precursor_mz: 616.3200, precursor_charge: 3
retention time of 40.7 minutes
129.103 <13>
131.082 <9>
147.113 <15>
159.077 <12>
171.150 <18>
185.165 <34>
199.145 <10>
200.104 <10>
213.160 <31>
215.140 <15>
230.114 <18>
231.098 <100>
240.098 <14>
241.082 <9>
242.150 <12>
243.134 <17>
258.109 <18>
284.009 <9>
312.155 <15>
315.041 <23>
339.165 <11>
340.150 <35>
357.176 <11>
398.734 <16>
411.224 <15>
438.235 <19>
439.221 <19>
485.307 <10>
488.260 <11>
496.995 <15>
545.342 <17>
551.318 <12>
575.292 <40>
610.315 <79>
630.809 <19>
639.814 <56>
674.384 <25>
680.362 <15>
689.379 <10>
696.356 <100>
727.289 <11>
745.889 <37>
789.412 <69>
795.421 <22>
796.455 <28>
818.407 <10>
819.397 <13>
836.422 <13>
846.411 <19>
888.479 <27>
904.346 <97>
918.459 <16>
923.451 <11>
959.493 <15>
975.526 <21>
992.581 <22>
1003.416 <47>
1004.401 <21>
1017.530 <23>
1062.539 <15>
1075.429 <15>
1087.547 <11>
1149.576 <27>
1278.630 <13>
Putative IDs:
#1 QEVVLESSSVDELREK (prob. 99%)
Mods: none; Chemical formula: C77H131N21O31; Calculated mass: 1845.9320 Da; Precursor mass error: +3.3 ppm; Protein: Ubiquitin carboxyl-terminal hydrolase 47 (USP47, Q96K76); Order not fixed by the main ion series: Q1-E2, L13-E15
Matched peaks:
y1: 147.11
y4: 545.34
y5: 674.38
y6: 789.41
y7: 888.48
y8++: 488.26
y9: 1062.54
y10: 1149.58
y10++: 575.29
y11: 1278.63
y11++: 639.81
y12++: 696.36
y13++: 745.89
y14++: 795.42
b2: 258.11
b3: 357.18
y1-H2O: 129.10
y11-H2O++: 630.81
b2-H2O: 240.10
b2-NH3: 241.08
b3-H2O: 339.17
b3-NH3: 340.15
b4-H2O: 438.24
b4-NH3: 439.22
b5-H2O: 551.32
b6-H2O: 680.36
a2: 230.11
p-H2O+++: 610.32
VV-CO internal: 171.15
VL-CO internal: 185.17
VV internal: 199.15
VL internal: 213.16
LE-CO internal: 215.14
LE internal: 243.13

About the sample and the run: The biological material was derived from Homo sapiens. Fragmentation was carried out by HCD.